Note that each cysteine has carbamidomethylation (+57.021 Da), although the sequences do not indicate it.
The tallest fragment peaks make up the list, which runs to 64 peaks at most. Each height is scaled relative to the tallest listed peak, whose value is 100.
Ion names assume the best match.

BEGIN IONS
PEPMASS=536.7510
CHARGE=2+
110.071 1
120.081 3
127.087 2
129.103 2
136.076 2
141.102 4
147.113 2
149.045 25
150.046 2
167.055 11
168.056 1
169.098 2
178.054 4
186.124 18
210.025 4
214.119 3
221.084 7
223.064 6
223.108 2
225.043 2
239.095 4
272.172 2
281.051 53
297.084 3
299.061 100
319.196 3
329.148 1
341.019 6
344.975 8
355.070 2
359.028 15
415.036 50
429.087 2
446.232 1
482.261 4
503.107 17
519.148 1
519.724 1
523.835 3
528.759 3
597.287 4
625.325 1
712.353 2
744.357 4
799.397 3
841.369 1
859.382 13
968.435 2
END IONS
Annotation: y1 +K at 147.113, y3 +AT at 319.196, y4 +Y at 482.261, y5 +N(deam) at 597.287, y6 +F at 744.357, y7 +D at 859.382, b2 +NV at 214.119, b3 +D at 329.148, y1-18 at 129.103, y7-18 at 841.369, a2 at 186.124, immonium F at 120.081, immonium Y at 136.076
Sequences that fit:
* NVDFN(deam)YATK - 90%
Chemical formula: C48H69N11O17
Precursor error: +0.1 ppm
Explained intensity: 15%
Cleavages seen: 6 of 8
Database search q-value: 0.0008
Protein: Ataxin-2-like protein (ATXN2L, Q8WWM7)
Residues: 197-205
Order not fixed by the main ion series: N1-V2, A7-T8

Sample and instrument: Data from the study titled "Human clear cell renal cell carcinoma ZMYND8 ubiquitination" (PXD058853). In terms of species, the sample is from Homo sapiens. Conditions of this sample: strain: HEK293T; material: cell lysate immunoprecipitate; genotype: overexpression of tagged ZMYND8, ubiquitin and SPOP. Enzyme used for proteolysis: trypsin. Instrument = LTQ Orbitrap Elite. Where isotope peaks gave a fragment's charge, it was converted to its singly charged m/z.